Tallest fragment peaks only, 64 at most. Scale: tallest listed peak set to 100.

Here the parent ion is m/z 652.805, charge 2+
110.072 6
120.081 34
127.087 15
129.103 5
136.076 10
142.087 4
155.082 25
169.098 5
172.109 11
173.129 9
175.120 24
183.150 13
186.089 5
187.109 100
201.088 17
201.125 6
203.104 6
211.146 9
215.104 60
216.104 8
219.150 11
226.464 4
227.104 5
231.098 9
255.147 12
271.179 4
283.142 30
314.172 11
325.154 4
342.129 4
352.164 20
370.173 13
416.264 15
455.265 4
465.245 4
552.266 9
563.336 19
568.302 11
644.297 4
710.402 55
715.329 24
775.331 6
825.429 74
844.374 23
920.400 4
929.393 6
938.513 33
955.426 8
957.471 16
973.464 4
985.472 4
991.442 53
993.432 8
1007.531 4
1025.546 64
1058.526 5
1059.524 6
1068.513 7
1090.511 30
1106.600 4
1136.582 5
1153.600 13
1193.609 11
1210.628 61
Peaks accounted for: y3+ = 342.129, y5+ = 552.266, y6+ = 715.329, y7+ = 844.374, y8+ = 991.442, y9+ = 1090.511, b2+ = 215.104, b3+ = 314.172, a2+ = 187.109, precursor-NH3++ = 644.297, imm F = 120.081, imm Y = 136.076
Rank 1: DVVFEYPITEA with a sodium ion in place of a proton (+21.982 Da) (unlocalised) (90%)
Neutral mass: 1303.595 Da

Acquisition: Enzyme used for proteolysis: trypsin. Fragmentation | HCD.